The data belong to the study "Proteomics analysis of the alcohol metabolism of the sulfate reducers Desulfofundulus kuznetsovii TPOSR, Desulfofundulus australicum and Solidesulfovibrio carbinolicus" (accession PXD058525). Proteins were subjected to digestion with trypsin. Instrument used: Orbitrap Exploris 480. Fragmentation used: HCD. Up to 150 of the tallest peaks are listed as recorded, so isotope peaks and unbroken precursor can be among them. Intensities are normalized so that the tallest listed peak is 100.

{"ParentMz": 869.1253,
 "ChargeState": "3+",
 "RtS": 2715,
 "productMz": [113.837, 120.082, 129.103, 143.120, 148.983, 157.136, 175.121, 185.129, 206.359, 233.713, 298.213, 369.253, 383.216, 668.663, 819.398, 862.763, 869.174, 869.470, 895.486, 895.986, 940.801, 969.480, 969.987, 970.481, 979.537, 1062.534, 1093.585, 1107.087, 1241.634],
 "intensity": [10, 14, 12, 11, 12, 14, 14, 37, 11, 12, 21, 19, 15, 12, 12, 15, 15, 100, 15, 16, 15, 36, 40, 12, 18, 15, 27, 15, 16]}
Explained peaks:
- y1 +R, 175.121
- y3 +AH, 383.216
- y9, 979.537
- y11 +GG, 1093.585
- y18(2+), 969.480
- y20(2+) +AD, 1062.534
- b2 +LA, 185.129
- b3 +L, 298.213
- b4 +A, 369.253
- a2, 157.136
- imm. F, 120.082
- y18(2+) M+1, 969.987
- y18(2+) M+2, 970.481
Ranked matches: {"LALALADPALDWDFGGPLDTAVAHR": "high"}
Mods: none
Elemental formula: C119H181N31O35
Precursor error: +7.8 ppm
Explained intensity: 49%
Cleavages seen: 9 of 24